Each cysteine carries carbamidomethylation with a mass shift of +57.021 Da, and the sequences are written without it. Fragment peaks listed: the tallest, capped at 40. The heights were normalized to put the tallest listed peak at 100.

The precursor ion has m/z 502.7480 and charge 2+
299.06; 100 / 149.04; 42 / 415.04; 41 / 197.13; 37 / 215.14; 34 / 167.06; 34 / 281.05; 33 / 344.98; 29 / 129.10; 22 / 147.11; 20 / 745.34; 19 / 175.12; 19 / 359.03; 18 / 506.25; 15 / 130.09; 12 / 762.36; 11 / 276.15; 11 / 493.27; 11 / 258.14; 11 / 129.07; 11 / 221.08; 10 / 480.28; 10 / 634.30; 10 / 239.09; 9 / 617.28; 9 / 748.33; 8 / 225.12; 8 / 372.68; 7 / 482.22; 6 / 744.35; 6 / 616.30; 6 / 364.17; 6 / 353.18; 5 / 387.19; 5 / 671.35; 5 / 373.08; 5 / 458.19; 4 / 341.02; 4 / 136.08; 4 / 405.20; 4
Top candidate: EIQQTEEK [confident, 99%]
Monoisotopic mass: 1003.4822 Da; Error: -0.8 ppm; Backbone bonds with an ion: 6 of 7; Precursor neutral mass: 1003.481 Da
Identified fragments:
299.06; 100 unassigned / 149.04; 42 unassigned / 415.04; 41 unassigned / 197.13; 37 unassigned / 215.14; 34 a2 / 167.06; 34 unassigned / 281.05; 33 unassigned / 344.98; 29 unassigned / 129.10; 22 y1-H2O / 147.11; 20 y1 / 745.34; 19 y6-NH3 / 175.12; 19 unassigned / 359.03; 18 unassigned / 506.25; 15 y4 / 130.09; 12 y1-NH3 / 762.36; 11 y6 / 276.15; 11 y2 / 493.27; 11 unassigned / 258.14; 11 y2-H2O / 129.07; 11 unassigned / 221.08; 10 unassigned / 480.28; 10 unassigned / 634.30; 10 y5 / 239.09; 9 unassigned / 617.28; 9 y5-NH3 / 748.33; 8 unassigned / 225.12; 8 b2-H2O / 372.68; 7 y6-H2O^2 / 482.22; 6 unassigned / 744.35; 6 y6-H2O / 616.30; 6 y5-H2O / 364.17; 6 unassigned / 353.18; 5 b3-H2O / 387.19; 5 y3-H2O / 671.35; 5 unassigned / 373.08; 5 unassigned / 458.19; 4 unassigned / 341.02; 4 unassigned / 136.08; 4 unassigned / 405.20; 4 y3

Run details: The sample under study is from Homo sapiens. Conditions of this sample: strain: MOLM-14; material: cells; genotype: NRAS G12C; extract: multiplexed kinase inhibitor bead enrichment. The protease used was trypsin. Which instrument and fragmentation? Q Exactive HF and HCD.